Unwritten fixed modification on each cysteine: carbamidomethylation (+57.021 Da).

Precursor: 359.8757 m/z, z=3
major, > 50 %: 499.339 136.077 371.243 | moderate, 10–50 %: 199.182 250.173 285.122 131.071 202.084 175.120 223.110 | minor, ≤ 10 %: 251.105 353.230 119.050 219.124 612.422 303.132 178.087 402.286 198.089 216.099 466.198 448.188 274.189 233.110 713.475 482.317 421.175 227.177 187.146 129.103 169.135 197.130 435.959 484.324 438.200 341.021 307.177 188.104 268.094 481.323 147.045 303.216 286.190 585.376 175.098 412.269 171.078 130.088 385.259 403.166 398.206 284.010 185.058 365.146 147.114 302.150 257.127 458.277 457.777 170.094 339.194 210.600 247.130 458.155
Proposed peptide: YSNTLPVRK
Assignment confidence: 0.99
Mass error: +6.9 ppm | Matched intensity: 63% | Taxon: Homo sapiens | Measured neutral mass: 1076.605 Da | Residues whose order the peaks leave open: none
Labelled peaks:
129.103	y1-H2O
130.088	y1-NH3
136.077	Imm-Y
147.114	y1
169.135	internal PV-CO
188.104	internal NT-CO
197.130	internal PV
198.089	internal NT-H2O
202.084	internal SN
216.099	internal NT
223.110	a2
250.173	y4²⁺
251.105	b2
285.122	internal SNT-H2O
286.190	y2-NH3
303.132	internal SNT
303.216	y2
353.230	internal PVR
365.146	b3
385.259	y3-NH3
402.286	y3
438.200	a4
448.188	b4-H2O
457.777	y8²⁺
458.277	y8²⁺ isotope
466.198	b4
482.317	y4-NH3
499.339	y4
612.422	y5
713.475	y6

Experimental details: Derived from Homo sapiens. Fragmentation used: HCD.